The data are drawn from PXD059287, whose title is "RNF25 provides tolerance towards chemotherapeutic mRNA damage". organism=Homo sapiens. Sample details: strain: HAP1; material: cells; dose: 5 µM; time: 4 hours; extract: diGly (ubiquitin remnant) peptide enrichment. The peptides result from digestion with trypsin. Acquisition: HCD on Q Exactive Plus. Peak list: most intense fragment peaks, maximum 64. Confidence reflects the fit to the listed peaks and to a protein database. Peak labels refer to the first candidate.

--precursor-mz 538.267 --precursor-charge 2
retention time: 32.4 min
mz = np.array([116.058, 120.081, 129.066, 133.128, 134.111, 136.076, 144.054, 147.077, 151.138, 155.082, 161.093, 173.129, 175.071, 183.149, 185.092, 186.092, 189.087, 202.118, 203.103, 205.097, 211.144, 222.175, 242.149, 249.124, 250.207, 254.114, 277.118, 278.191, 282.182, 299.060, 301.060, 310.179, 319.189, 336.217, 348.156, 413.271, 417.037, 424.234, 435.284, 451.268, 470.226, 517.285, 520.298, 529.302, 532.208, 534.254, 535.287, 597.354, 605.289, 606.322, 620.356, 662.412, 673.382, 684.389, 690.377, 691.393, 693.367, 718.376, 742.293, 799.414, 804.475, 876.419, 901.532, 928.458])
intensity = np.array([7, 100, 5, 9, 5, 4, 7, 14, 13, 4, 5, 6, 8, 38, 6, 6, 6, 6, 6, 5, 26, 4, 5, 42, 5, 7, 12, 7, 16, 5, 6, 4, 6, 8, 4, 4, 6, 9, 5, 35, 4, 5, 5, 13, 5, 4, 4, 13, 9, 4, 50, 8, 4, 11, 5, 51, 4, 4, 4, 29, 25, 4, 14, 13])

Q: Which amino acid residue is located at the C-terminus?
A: The residue is lysine (K).

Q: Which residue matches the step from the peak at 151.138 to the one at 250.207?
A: Peak-to-peak difference 99.069; matches valine (V), residue mass 99.068.

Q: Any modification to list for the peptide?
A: Yes, it carries a SILAC label on K9.

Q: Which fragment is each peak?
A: 120.081 -> imm F, 133.128 -> y1-H2O, 134.111 -> y1-NH3, 136.076 -> imm Y, 151.138 -> y1, 249.124 -> a2, 250.207 -> y2, 277.118 -> b2, 348.156 -> int. PSY, 413.271 -> y3, 597.354 -> y5, 684.389 -> y6, 799.414 -> y7, 928.458 -> y8

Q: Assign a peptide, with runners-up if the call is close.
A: FEDSPSYVK(+4)
Confidence: secure

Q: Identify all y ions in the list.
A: y1, y2, y3, y5, y6, y7 and y8.

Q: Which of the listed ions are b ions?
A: b2.

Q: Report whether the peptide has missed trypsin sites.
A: No, none.